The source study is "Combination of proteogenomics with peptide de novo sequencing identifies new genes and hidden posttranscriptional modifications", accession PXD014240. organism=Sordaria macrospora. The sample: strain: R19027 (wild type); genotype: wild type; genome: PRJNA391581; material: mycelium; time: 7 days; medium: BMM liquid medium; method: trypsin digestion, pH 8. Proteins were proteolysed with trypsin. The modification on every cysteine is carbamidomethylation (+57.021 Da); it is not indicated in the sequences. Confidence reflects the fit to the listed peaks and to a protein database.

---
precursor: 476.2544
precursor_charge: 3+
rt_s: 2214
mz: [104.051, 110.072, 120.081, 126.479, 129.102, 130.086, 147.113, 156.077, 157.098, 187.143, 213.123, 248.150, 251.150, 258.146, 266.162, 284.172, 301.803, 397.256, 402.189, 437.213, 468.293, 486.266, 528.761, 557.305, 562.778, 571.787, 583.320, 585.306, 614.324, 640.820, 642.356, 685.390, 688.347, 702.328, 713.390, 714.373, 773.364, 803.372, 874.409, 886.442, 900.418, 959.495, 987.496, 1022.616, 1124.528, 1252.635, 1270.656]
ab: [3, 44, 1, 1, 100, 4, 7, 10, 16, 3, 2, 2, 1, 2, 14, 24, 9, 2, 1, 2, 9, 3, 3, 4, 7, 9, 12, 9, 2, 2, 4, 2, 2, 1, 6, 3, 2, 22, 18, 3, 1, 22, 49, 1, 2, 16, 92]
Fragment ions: 147.11 y1 +K | 284.17 y2 +H | 397.26 y3 +I | 468.29 y4 +A | 583.32 y5 +D | 900.42 y8 +DAM | 528.76 y9^2 +R | 585.31 y10^2 +I | 1270.66 y11 +T | 157.10 b2 +GV | 258.15 b3 +T | 642.36 b6 +IRD | 713.39 b7 +A | 640.82 b12^2 | 130.09 y1-17 | 266.16 y2-18 | 1252.64 y11-18 | 129.10 a2 | 251.15 int IH | 437.21 int DAIH | 486.27 int TIRD | 104.05 imm M | 110.07 imm H
Rank 1: GVTIRDAMDAIHK (confidence 99%)
Molecular formula: C60H103N19O19S | Monoisotopic mass: 1425.7398 Da | Mass error: +1.1 ppm | Explained intensity: 68% | Bond coverage: 11 of 12 | From protein: Uncharacterized protein (SMACR_00711, A0A8S8ZSX0) | Protein positions: 108-120 | Organism: Sordaria macrospora | Observed mass: 1425.741 Da | Order not shown by the fragments: G1-V2